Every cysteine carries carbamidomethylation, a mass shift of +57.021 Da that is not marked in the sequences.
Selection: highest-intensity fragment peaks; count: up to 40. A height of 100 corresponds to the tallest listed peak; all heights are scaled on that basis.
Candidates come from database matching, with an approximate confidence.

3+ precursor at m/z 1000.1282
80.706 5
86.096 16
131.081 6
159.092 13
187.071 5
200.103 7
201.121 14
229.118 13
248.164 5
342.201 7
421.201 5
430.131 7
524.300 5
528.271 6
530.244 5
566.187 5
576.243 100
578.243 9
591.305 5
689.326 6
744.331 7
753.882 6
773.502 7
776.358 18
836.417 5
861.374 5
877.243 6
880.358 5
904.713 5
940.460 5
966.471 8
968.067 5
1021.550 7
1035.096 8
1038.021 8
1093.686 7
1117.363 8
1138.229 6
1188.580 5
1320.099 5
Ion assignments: 576.243 (y5), 689.326 (y6 +I), 776.358 (y7 +S), 229.118 (b2 +DL), 342.201 (b3 +I), 1188.580 (b11), 1320.099 (y24-H2O²⁺), 940.460 (b9-H2O), 201.121 (a2), 187.071 (internal AD), 200.103 (internal AQ), 86.096 (imm. L/I), 159.092 (imm. W)
Ranked matches:
* DLIADSIETVMSAQWYDGNISIPGCDK (very likely, 90%)
Modifications: only the fixed ones | Formula: C129H200N32O46S2 | Precursor mass error: -3.6 ppm | Bonds covered: 6 of 26 | Observed mass: 2997.363 Da | Stretches of unproven order: D1-L2, A4-M11, S12-I20, P23-K27

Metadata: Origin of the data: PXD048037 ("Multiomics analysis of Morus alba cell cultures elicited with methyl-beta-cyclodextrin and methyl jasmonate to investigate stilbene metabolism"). Sample species: Morus alba. Sample conditions: material: suspension culture cells; extract: total protein, phenol extraction, tryptic digest; treatment: control (unelicited); time: 72 h. Proteolytic enzyme: trypsin. Mass spectrometer: 6550 iFunnel Q-TOF LC/MS. Fragmentation method: CID.